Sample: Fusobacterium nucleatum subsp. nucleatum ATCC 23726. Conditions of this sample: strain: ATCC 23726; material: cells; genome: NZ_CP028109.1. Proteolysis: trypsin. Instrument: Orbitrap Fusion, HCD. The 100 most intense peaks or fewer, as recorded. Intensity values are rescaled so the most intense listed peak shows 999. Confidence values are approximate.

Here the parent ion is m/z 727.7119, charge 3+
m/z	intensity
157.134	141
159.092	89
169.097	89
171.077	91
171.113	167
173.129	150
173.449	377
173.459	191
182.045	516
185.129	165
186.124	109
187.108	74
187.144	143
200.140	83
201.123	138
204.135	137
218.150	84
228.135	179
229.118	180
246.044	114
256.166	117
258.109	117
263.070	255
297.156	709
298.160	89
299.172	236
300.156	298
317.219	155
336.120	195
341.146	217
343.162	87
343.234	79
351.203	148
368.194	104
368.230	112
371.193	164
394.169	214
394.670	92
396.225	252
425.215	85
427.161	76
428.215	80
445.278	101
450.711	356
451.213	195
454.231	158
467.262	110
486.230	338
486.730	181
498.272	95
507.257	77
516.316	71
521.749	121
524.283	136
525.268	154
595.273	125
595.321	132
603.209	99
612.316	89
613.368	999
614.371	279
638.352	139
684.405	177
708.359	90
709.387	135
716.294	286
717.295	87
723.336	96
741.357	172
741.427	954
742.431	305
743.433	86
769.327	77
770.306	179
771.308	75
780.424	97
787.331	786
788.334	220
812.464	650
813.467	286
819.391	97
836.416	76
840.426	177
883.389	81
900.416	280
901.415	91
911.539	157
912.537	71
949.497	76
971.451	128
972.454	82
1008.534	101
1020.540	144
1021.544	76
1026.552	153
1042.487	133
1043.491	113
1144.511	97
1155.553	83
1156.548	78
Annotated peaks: 200.140 -> y2-H2O; 201.123 -> y2-NH3; 218.150 -> y2; 228.135 -> internal-VAG; 256.166 -> internal-ALA; 263.070 -> b2; 297.156 -> internal-PAQ; 298.160 -> internal-PAQ M+1; 299.172 -> internal-NLA; 300.156 -> internal-ALD; 317.219 -> y3; 341.146 -> internal-PEN; 343.162 -> internal-DVAG; 368.194 -> internal-APAQ; 371.193 -> internal-AALD; 396.225 -> internal-PAQV; 428.215 -> internal-ENLA; 445.278 -> y4; 454.231 -> internal-PENL; 467.262 -> internal-PAQVA; 516.316 -> y5; 525.268 -> internal-PENLA; 603.209 -> b5; 613.368 -> y6; 614.371 -> y6 M+1; 638.352 -> internal-PENLAL; 684.405 -> y7; 716.294 -> b6; 717.295 -> b6 M+1; 723.336 -> b7-CH4SO; 741.427 -> y8; 742.431 -> y8 M+1; 743.433 -> y8 M+2; 769.327 -> b7-H2O; 770.306 -> b7-NH3; 771.308 -> b7-NH3 M+1; 787.331 -> b7; 788.334 -> b7 M+1; 812.464 -> y9; 813.467 -> y9 M+1; 836.416 -> b8-CH4SO; 883.389 -> b8-NH3; 900.416 -> b8; 901.415 -> b8 M+1; 911.539 -> y10; 912.537 -> y10 M+1; 971.451 -> b9; 972.454 -> b9 M+1; 1026.552 -> y11; 1042.487 -> b10; 1043.491 -> b10 M+1
Best candidate: DM(+15.99)PENLALAALDVAGAPAQVAK - very high, 99%
Theoretical neutral mass: 2180.1147 Da
Precursor error: -0.4 ppm
Matched intensity: 61%
Protein match: L-erythro-3,5-diaminohexanoate dehydrogenase (kdd, Q8RHX3)
Location: 159-180
Protein's organism: Fusobacterium nucleatum
Order not shown by the fragments: D1-M2, P3-N5, A21-K22